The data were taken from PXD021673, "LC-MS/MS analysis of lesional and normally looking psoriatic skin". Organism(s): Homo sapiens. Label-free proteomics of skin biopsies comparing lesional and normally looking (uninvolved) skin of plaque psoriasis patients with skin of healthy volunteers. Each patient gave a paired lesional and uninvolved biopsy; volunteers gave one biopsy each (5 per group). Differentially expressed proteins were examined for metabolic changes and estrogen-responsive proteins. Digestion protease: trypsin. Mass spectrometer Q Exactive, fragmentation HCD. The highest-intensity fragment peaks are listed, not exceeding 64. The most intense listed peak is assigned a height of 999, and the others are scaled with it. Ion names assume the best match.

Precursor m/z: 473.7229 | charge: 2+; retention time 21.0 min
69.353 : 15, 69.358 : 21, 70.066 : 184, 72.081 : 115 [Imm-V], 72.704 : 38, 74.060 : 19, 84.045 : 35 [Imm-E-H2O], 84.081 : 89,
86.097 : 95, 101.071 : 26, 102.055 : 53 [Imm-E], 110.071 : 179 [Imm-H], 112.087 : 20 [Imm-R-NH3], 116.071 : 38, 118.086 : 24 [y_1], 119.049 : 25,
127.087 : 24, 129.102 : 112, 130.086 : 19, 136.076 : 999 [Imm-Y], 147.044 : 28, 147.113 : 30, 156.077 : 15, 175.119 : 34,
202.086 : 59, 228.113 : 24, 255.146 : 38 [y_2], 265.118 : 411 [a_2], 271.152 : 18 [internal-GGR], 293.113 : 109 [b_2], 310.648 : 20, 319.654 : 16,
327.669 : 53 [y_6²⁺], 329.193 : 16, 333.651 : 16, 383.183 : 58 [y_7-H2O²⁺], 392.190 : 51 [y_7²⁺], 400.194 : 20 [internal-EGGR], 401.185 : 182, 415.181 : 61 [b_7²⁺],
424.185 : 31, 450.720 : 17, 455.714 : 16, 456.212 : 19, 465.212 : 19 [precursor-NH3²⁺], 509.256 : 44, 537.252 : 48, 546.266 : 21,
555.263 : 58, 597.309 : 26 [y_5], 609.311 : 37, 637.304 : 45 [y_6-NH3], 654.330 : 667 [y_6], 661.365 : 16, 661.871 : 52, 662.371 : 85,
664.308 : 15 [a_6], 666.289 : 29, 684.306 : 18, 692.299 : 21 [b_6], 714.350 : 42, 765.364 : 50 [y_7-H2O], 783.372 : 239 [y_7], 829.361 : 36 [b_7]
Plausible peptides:
- YEGGREHV: 95%
Mods: none | Monoisotopic mass: 945.4304 Da | Explained intensity: 67% | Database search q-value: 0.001 | Measured neutral mass: 945.431 Da